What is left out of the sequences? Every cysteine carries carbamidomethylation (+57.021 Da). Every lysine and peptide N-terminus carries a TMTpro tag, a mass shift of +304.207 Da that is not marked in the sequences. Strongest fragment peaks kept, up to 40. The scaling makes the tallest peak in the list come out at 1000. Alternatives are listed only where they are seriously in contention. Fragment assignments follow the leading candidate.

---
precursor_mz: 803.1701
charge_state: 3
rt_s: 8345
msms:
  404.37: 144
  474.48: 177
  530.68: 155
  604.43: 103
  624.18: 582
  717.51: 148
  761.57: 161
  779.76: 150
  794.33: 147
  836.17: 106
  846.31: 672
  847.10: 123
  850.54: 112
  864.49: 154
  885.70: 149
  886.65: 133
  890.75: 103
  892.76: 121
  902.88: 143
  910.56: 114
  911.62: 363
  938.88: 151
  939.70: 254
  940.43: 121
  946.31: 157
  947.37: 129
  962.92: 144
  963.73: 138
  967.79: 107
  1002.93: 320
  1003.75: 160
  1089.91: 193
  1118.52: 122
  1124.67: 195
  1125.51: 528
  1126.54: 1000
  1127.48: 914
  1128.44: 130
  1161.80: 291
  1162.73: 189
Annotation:
y7: 850.54
y10: 1161.80
y12++: 846.31
y13++: 902.88
y14++: 946.31
y15++: 1002.93
b1: 404.37
b3: 604.43
b4: 717.51
b9++: 779.76
b10++: 836.17
b11++: 892.76
b13-H2O++: 962.92
y5 or b6++: 624.18
y10 M+1: 1162.73
Peptide candidates:
1. VLSLPKPTIILSAYQR: secure
Modified residues: only the fixed ones
Calculated monoisotopic mass: 2406.4859 Da
Matched intensity: 36%
Bonds covered: 8 of 15

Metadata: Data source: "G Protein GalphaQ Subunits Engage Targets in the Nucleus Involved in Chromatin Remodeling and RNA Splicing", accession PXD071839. The sample was sourced from Homo sapiens. Sample details: strain: HEK293A; material: cells; extract: streptavidin pulldown of biotinylated proteins; multiplexed conditions: Galphaq(Q209L)-TurboID, Galphaq(wild type)-TurboID, TurboID-CaaX control. Digestion: trypsin. Instrument: Orbitrap Fusion, CID. Expect fragment mass errors of up to 0.5 m/z.